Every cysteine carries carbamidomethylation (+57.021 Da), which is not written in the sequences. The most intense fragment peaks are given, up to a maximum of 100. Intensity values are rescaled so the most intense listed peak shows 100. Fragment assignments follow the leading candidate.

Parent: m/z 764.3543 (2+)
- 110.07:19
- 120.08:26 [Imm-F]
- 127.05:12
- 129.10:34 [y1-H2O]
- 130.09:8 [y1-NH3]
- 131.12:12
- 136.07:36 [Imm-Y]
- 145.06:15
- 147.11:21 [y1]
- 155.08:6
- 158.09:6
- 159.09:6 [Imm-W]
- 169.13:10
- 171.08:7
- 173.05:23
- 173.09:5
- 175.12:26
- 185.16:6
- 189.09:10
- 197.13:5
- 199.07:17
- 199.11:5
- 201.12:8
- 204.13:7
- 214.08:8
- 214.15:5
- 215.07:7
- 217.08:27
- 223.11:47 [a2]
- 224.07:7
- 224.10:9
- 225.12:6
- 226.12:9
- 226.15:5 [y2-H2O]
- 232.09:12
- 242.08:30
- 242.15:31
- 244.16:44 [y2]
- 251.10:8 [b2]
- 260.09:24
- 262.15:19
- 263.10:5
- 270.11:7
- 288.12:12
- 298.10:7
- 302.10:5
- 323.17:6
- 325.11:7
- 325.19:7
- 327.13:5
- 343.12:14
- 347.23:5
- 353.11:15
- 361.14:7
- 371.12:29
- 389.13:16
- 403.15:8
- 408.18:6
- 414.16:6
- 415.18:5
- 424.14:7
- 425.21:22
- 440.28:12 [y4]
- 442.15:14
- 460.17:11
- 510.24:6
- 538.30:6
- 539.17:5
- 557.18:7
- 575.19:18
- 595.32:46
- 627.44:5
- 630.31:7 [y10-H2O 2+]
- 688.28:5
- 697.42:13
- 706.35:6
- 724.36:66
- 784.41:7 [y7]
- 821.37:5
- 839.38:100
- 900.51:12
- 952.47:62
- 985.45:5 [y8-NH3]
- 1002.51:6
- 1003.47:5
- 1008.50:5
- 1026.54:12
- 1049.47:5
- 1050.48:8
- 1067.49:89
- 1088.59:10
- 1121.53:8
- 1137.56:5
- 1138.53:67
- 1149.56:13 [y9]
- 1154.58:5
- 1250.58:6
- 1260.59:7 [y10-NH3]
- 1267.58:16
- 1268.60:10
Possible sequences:
#1 SYQFW[Dioxidation]DTQPVPK, low

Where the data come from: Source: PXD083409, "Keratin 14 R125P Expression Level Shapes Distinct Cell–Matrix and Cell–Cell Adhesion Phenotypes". The sample derives from Homo sapiens. Conditions of this sample: material: integrin adhesion complexes from keratinocytes; time: 72 h culture; extract: DTBP-crosslinked integrin adhesion complex isolation, in-gel trypsin digestion. Proteolysis was carried out with trypsin. Mass spectrometer used: Q Exactive HF.